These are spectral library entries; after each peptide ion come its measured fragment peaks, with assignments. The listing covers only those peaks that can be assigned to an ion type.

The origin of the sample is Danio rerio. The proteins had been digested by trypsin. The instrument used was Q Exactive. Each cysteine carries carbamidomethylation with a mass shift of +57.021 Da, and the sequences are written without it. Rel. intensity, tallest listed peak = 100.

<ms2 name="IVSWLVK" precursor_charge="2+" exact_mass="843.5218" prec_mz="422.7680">
<productMz>72.082 84.081 86.097 129.102 130.086 147.113 159.091 185.165 187.107 213.159 246.124 246.181 274.118 355.174 359.265 373.186 387.202 486.269 545.345 632.375 731.441</productMz>
<intensity>45.3 2.9 100.0 4.7 2.2 5.6 4.4 23.7 5.0 3.9 1.9 5.5 11.5 2.3 3.6 1.7 8.3 2.1 1.1 5.6 1.6</intensity>
<ann>"imm(V)" "imm(K-NH3)" "imm(L/I)" "y1-H2O" "y1-NH3" "y1" "imm(W)" "a2" "VS internal" "b2" "SW-CO internal" "y2" "SW internal" "VSW-H2O internal" "y3" "VSW internal" "SWL internal" "b4" "y4" "y5" "y6"</ann>
</ms2>
How sure: confident, 99%

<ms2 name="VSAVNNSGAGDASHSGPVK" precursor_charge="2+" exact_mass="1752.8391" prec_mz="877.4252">
<productMz>129.102 130.086 147.113 169.097 187.108 214.117 229.092 240.134 258.145 328.163 329.218 343.234 357.211 400.257 487.286 624.348 782.414 954.451 1082.520 1169.555 1283.593 1397.631</productMz>
<intensity>9.6 8.2 20.3 42.2 15.3 10.1 16.3 100.0 73.6 9.2 20.0 12.7 10.3 17.5 44.4 17.2 43.7 69.4 50.0 55.6 48.2 41.1</intensity>
<ann>"y1-H2O" "y1-NH3" "y1" "b2-H2O" "b2" "VN internal" "NN internal" "b3-H2O" "b3" "VNN internal" "a4" "y3" "b4" "y4" "y5" "y6" "y8" "y10" "y12" "y13" "y14" "y15"</ann>
</ms2>
How sure: confident, 99%